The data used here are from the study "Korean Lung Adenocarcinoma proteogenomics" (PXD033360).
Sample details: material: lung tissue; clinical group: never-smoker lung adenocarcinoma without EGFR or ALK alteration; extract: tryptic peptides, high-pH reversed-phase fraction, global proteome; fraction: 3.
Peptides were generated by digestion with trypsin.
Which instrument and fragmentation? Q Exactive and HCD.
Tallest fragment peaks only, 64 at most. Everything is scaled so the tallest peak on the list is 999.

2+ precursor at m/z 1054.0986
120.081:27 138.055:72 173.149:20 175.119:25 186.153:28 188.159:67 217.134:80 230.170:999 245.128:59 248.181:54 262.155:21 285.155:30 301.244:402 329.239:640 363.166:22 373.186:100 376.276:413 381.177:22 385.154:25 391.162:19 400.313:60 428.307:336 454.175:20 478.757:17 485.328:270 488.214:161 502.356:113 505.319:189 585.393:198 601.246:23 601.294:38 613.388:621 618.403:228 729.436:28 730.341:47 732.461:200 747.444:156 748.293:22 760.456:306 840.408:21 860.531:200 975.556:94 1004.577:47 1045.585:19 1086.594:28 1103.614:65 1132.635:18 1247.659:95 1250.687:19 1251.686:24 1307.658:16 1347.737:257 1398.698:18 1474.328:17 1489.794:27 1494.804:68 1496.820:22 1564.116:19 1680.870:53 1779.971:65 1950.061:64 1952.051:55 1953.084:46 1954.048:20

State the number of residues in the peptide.
It contains 14 residues.

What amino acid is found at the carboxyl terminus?
Lysine [K].

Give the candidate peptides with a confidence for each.
(tmt)-VVGQFPFQDIELEK(tmt)
Conf.: confident, 99%

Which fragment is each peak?
120.081 [Imm-F] | 217.134 [internal-FP-CO] | 230.170 [cleaved tag] | 245.128 [internal-FP] | 285.155 [internal-VGQ] | 301.244 [a1] | 329.239 [b1] | 373.186 [internal-QFP] | 376.276 [y1] | 391.162 [internal-FQD] | 400.313 [a2] | 428.307 [b2] | 485.328 [b3] | 488.214 [internal-PFQD] | 505.319 [y2] | 585.393 [a4] | 601.294 [internal-PFQDI] | 613.388 [b4] | 618.403 [y3] | 729.436 [y4-H2O] | 730.341 [internal-PFQDIE] | 732.461 [a5] | 747.444 [y4] | 760.456 [b5] | 860.531 [y5] | 975.556 [y6] | 1004.577 [b7] | 1045.585 [prec-NH3 2+] | 1086.594 [y7-NH3] | 1103.614 [y7] | 1132.635 [b8] | 1247.659 [b9] | 1250.687 [y8] | 1251.686 [y8 isotope] | 1347.737 [y9] | 1489.794 [b11] | 1494.804 [y10]

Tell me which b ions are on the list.
b1, b2, b3, b4, b5, b7, b8, b9 and b11.

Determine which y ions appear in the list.
y1, y2, y3, y4, y5, y6, y7, y8, y9 and y10.

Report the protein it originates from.
Exocyst complex component 6B (EXOC6B, Q9Y2D4), residues 468 to 481.

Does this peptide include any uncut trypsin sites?
There are none.